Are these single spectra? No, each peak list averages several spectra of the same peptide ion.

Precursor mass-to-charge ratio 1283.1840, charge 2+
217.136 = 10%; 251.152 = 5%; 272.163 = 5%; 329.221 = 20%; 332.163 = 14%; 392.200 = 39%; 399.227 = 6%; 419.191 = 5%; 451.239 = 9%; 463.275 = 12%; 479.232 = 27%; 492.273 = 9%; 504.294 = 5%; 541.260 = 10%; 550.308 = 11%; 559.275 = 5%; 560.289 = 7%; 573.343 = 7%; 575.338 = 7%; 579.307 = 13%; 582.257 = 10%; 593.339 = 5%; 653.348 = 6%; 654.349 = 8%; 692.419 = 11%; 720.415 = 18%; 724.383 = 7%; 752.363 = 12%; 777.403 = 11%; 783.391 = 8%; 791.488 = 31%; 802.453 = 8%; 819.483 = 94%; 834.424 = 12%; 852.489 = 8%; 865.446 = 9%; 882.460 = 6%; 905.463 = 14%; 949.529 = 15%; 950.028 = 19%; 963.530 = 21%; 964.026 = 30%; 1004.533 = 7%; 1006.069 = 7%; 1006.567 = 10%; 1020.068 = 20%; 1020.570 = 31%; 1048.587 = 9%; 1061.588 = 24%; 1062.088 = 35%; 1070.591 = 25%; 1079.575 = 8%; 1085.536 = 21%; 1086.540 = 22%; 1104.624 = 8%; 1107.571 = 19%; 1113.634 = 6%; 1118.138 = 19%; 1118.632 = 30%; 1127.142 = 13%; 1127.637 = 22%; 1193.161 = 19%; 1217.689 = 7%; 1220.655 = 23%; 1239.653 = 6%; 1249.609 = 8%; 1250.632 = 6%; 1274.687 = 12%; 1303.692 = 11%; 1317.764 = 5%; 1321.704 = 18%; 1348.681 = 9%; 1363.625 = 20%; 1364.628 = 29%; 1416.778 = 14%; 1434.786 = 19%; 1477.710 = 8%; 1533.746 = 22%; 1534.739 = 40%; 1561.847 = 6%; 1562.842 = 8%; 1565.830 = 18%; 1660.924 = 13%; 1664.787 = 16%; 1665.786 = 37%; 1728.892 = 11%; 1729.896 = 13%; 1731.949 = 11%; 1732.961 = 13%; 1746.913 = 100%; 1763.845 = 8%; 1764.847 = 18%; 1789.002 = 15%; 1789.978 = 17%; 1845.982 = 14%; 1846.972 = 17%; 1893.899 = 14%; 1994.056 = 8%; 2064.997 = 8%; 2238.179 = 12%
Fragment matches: 1746.913 is y16 | 819.483 is b7 | 392.200 is int. PFF | 1062.088 is b20-NH3++ | 791.488 is a7 | 1020.570 is b19++ isotope | 964.026 is b18++ isotope | 1118.632 is b21-NH3++ | 479.232 is int. SPFF | 1070.591 is b20++ | 1061.588 is b20-H2O++ | 1127.637 is b21++ isotope | 963.530 is b18++ | 329.221 is b3 | 1020.068 is b19++ | 1118.138 is b21-H2O++ | 720.415 is b6 | 1789.978 is b17 isotope | 1846.972 is y17 isotope | 1789.002 is b17 | 905.463 is y8 | 332.163 is int. SPF | 1845.982 is y17 | 1732.961 is b16 isotope | 1127.142 is b21++ | 1729.896 is y16-NH3 | 1660.924 is b15 | 1274.687 is p-NH3++ | 834.424 is y7 | 1731.949 is b16 | 1728.892 is y16-H2O | 777.403 is y6 | 692.419 is a6 | 865.446 is y16-NH3++ | 1348.681 is y12 | 1562.842 is y14 | 1104.624 is b10 | 802.453 is b7-NH3 | 1249.609 is y11 | 1004.533 is y9 | 573.343 is b5 | 1217.689 is b11 | 1250.632 is y11 isotope | 399.227 is int. PSTI | 1561.847 is b14
Best candidate: KISPFFVPSTIVNMVAGHLTIMY, secure
Formula: C121H189N27O30S2 | Monoisotopic mass: 2564.3535 Da | Matched intensity: 56% | Protein match: 3-oxoacyl-[acyl-carrier-protein] synthase 2 (fabF, P0AAI5) | Protein positions: 129-151 | Protein's organism: Escherichia coli

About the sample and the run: Derived from Escherichia coli. Tandem mass spectra were obtained by HCD.